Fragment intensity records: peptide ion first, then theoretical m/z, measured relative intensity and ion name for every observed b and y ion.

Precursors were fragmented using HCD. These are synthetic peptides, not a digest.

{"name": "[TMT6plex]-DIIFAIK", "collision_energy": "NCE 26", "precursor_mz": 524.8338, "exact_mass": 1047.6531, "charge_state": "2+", "ions": [[147.113, 40.0, "y1+"], [260.197, 22.0, "y2+"], [331.234, 7.0, "y3+"], [458.281, 4.0, "b2+"], [478.302, 3.0, "y4+"], [571.365, 22.0, "b3+"], [718.434, 38.0, "b4+"], [789.471, 100.0, "b5+"], [902.555, 51.0, "b6+"]]}

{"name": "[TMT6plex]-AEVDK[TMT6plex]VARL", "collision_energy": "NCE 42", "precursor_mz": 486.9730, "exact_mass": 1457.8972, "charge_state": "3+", "ions": [[132.102, 6.0, "y1+"], [288.203, 5.0, "y2+"], [301.207, 19.0, "b1+"], [359.240, 8.0, "y3+"], [408.287, 31.0, "y5++"], [430.250, 45.0, "b2+"], [458.309, 6.0, "y4+"], [465.800, 2.0, "y6++"], [501.305, 100.0, "b5++"], [515.335, 11.0, "y7++"], [529.318, 19.0, "b3+"], [550.839, 37.0, "b6++"], [579.856, 6.0, "y8++"], [586.358, 35.0, "b7++"], [644.345, 62.0, "b4+"], [930.593, 2.0, "y6+"]]}

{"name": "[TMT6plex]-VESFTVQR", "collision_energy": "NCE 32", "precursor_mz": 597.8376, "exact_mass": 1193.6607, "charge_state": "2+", "ions": [[175.119, 88.0, "y1+"], [303.178, 8.0, "y2+"], [329.239, 33.0, "b1+"], [402.246, 6.0, "y3+"], [458.281, 34.0, "b2+"], [503.294, 7.0, "y4+"], [545.313, 21.0, "b3+"], [650.362, 10.0, "y5+"], [692.382, 45.0, "b4+"], [737.394, 50.0, "y6+"], [793.429, 100.0, "b5+"], [866.437, 74.0, "y7+"], [892.498, 61.0, "b6+"], [1020.556, 51.0, "b7+"]]}

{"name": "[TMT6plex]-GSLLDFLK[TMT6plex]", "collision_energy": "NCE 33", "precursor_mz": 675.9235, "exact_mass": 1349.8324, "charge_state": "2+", "ions": [[374.224, 19.0, "b2+"], [376.276, 48.0, "y1+"], [487.308, 21.0, "b3+"], [489.360, 20.0, "y2+"], [600.392, 11.0, "b4+"], [636.428, 82.0, "y3+"], [715.419, 100.0, "b5+"], [751.455, 24.0, "y4+"], [862.487, 22.0, "b6+"], [864.539, 11.0, "y5+"], [975.571, 24.0, "b7+"]]}

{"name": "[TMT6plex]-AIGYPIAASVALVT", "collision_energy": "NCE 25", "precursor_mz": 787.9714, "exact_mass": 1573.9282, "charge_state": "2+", "ions": [[219.134, 20.0, "y2+"], [634.376, 100.0, "b4+"], [844.513, 100.0, "y9+"], [915.550, 60.0, "b7+"], [986.587, 80.0, "b8+"], [1073.619, 40.0, "b9+"], [1172.688, 40.0, "b10+"], [1243.725, 80.0, "b11+"], [1356.809, 20.0, "b12+"]]}

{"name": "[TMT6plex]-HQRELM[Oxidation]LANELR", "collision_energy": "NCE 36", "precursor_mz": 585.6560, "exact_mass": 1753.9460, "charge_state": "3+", "ions": [[175.119, 56.0, "y1+"], [248.147, 2.0, "b2++"], [288.203, 100.0, "y2+"], [326.198, 11.0, "b3++"], [358.208, 1.0, "y6++"], [367.229, 14.0, "b1+"], [390.719, 11.0, "b4++"], [417.246, 3.0, "y3+"], [447.261, 7.0, "b5++"], [488.268, 2.0, "y8++"], [495.288, 6.0, "b2+"], [520.779, 10.0, "b6++"], [531.289, 14.0, "y4+"], [577.321, 9.0, "b7++"], [602.326, 31.0, "y5+"], [612.840, 10.0, "b8++"], [630.840, 2.0, "y10++"], [669.861, 21.0, "b9++"], [694.869, 4.0, "y11++"], [715.410, 26.0, "y6+"], [734.382, 36.0, "b10++"], [780.431, 2.0, "b4+"], [790.924, 8.0, "b11++"], [862.445, 4.0, "y7+"], [893.515, 3.0, "b5+"], [975.529, 2.0, "y8+"], [1040.551, 9.0, "b6+"]]}

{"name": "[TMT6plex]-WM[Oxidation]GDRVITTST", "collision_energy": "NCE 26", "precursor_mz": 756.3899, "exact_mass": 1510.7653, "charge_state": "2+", "ions": [[416.250, 33.3, "b1+"], [653.345, 33.3, "b9++"], [696.861, 66.7, "b10++"], [735.333, 66.7, "b4+"], [777.446, 100.0, "y7+"]]}

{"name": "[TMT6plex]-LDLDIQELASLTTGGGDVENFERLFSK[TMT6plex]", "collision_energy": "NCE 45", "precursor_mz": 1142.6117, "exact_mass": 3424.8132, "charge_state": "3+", "ions": [[343.254, 12.0, "b1+"], [376.276, 8.0, "y1+"], [440.284, 2.0, "y5++"], [458.281, 47.0, "b2+"], [463.308, 9.0, "y2+"], [571.365, 10.0, "b3+"], [610.376, 7.0, "y3+"], [635.361, 2.0, "y8++"], [686.392, 100.0, "b4+"], [723.460, 6.0, "y4+"], [749.417, 4.0, "y10++"], [799.476, 24.0, "b5+"], [879.561, 3.0, "y5+"], [927.535, 17.0, "b6+"], [1056.578, 22.0, "b7+"], [1155.672, 1.0, "y7+"], [1169.661, 4.0, "b8+"], [1240.699, 2.0, "b9+"], [1269.715, 4.0, "y8+"], [1497.826, 4.0, "y10+"]]}

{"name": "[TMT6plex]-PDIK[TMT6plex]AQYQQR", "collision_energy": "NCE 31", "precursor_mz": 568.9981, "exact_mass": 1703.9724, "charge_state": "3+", "ions": [[175.119, 21.0, "y1+"], [303.178, 3.0, "y2+"], [442.250, 57.0, "b2+"], [456.800, 14.0, "b4++"], [492.318, 9.0, "b5++"], [555.334, 10.0, "b3+"], [556.347, 40.0, "b6++"], [575.830, 3.0, "y7++"], [632.372, 100.0, "y8++"], [637.879, 25.0, "b7++"], [689.886, 4.0, "y9++"], [701.908, 28.0, "b8++"], [722.358, 4.0, "y5+"], [765.938, 26.0, "b9++"], [793.395, 4.0, "y6+"]]}